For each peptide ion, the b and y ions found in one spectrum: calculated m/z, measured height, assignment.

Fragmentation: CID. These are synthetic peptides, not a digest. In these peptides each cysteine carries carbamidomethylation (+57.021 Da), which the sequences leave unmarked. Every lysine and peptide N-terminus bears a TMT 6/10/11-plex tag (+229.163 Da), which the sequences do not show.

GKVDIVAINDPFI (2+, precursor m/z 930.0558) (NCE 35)
376.2231/3 y3+
535.8524/5 b6++
571.3709/8 b7++
627.9129/10 b8++
684.9344/7 b9++
742.4479/100 b10++
743.5180/19 b3+
786.9636/2 y12++
789.4141/3 y7+
790.9742/3 b11++
858.5449/8 b4+
864.5084/24 b12++
888.4825/3 y8+
971.6290/2 b5+
1001.5666/2 y9+
1070.6974/5 b6+
1141.7345/3 b7+
1254.8186/5 b8+
1368.8615/2 b9+
1483.8884/5 b10+

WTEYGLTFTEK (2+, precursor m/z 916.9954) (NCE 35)
376.2757/40 y1+
416.2495/33 b1+
505.3183/17 y2+
517.2972/20 b2+
606.3660/33 y3+
646.3398/87 b3+
709.3743/1 y10++
753.4344/43 y4+
809.4031/58 b4+
854.4821/76 y5+
866.4246/51 b5+
967.5662/28 y6+
979.5087/56 b6+
1024.5876/88 y7+
1080.5563/40 b7+
1187.6510/100 y8+
1227.6248/16 b8+
1316.6936/37 y9+
1328.6724/14 b9+
1417.7412/84 y10+
1457.7150/40 b10+

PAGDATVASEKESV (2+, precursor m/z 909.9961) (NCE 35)
398.2601/12 b2+
455.2816/6 b3+
570.3085/100 b4+
641.3456/16 b5+
691.4188/29 y4+
742.3933/18 b6+
743.4193/33 b11++
746.8882/2 y13++
807.9406/88 b12++
820.4614/8 y5+
841.4617/22 b7+
851.4566/55 b13++
912.4988/1 b8+
978.5305/34 y7+
999.5308/6 b9+
1077.5989/11 y8+
1128.5735/10 b10+
1178.6466/14 y9+
1249.6837/74 y10+
1364.7107/5 y11+
1421.7322/6 y12+
1492.7693/3 y13+